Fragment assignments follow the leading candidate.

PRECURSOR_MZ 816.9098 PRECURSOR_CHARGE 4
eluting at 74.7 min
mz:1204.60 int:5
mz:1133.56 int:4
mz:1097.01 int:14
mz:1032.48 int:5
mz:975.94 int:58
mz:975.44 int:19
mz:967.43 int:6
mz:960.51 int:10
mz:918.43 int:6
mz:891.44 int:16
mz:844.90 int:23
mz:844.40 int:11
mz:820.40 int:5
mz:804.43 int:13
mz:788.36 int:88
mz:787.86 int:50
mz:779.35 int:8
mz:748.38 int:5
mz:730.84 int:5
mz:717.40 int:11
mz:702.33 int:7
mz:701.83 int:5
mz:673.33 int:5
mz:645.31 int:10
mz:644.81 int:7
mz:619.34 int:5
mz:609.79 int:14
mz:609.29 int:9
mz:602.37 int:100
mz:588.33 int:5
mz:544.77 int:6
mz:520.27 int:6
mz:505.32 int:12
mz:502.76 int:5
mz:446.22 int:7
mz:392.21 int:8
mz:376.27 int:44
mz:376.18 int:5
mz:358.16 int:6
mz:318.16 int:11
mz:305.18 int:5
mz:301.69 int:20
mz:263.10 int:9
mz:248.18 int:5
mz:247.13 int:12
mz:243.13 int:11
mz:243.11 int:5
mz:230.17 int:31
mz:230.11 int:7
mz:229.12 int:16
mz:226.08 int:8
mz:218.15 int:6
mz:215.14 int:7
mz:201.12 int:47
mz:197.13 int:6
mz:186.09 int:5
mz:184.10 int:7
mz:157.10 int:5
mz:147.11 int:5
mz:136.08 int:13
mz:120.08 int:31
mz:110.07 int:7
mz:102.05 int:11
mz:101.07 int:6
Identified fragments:
| m/z | ion |
|---|---|
| 376.27 | y1 |
| 505.32 | y2 |
| 602.37 | y3 |
| 301.69 | y3++ |
| 717.40 | y4 |
| 804.43 | y5 |
| 960.51 | y7 |
| 588.33 | b3 |
| 544.77 | b7++ |
| 609.29 | b8++ |
| 644.81 | b9++ |
| 701.83 | b10++ |
| 787.86 | b12++ |
| 844.40 | b13++ |
| 975.44 | b15++ |
| 779.35 | b12-NH3++ |
| 243.11 | int ANG |
| 358.16 | int DEI |
| 376.18 | int DIF |
| 102.05 | immonium E |
| 120.08 | immonium F |
| 230.17 | whole tag |
| 645.31 | b9++ M+1 |
| 702.33 | b10++ M+1 |
| 788.36 | b12++ M+1 |
Match: (tmt)-SRDEIEEEANGDIFDIEIGVSDPEK(tmt)
Assignment confidence: 0.99
Modified residues: a TMT 6/10/11-plex tag on the N-terminus and a TMT 6/10/11-plex tag on K25
Formula: C134[13C]8H224N32[15N]2O53
Theoretical neutral mass: 3263.6087 Da
Explained intensity: 57%
Source protein: Sorting nexin-2 (Snx2, Q9CWK8)
Taxon: Mus musculus
Observed mass: 3263.610 Da
Order not fixed by the main ion series: S1-D3, E4-E7, G11-D12, F14-D15, I16-I18, G19-V20

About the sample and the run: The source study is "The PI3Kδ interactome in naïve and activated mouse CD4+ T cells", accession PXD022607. Sample origin: Mus musculus. Experimental condition: material: CD4+ T cell blasts; extract: streptavidin affinity purification; mixed: p110δ-AviTag vs control pull-down, unstimulated vs TCR-stimulated. Digestion of the proteins employed trypsin. Fragment spectra were generated by HCD and measured on Q Exactive Plus.